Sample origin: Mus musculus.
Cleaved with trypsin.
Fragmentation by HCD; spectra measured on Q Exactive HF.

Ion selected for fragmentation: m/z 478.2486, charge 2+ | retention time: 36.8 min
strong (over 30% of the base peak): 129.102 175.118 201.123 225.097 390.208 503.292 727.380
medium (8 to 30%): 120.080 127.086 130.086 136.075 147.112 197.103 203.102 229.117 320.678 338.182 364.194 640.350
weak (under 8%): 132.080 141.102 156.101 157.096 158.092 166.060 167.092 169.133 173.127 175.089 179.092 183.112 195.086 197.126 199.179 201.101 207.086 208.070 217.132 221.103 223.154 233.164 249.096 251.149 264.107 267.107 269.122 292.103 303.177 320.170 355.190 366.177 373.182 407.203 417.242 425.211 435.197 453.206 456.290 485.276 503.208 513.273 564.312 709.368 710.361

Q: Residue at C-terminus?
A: Arginine, R.

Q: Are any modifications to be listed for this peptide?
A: None to report.

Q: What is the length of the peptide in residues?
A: Length: 8 residues.

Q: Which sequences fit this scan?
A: DISHISQR
Match probability: 0.99

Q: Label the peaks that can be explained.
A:
ion	m/z
y1	175.118
y2	303.177
y3	390.208
y4	503.292
y5	640.350
y5^2	320.678
y6	727.380
y6^2	364.194
b2	229.117
b4	453.206
y1-17	158.092
y3-17	373.182
y4-18	485.276
y6-18	709.368
y6-17	710.361
y6-18^2	355.190
b4-18	435.197
a2	201.123
a4	425.211
int(SH-28)	197.103
int(SH-18)	207.086
int(HI-28)	223.154
int(SH)	225.097
int(HI)	251.149
int(ISH-18)	320.170
int(ISH)	338.182

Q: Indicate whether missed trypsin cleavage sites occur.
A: Missed cleavages: none.

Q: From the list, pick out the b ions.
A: b2 and b4.

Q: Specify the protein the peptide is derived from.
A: Nuclear pore complex protein Nup93 (Nup93, Q8BJ71), residues 70 to 77.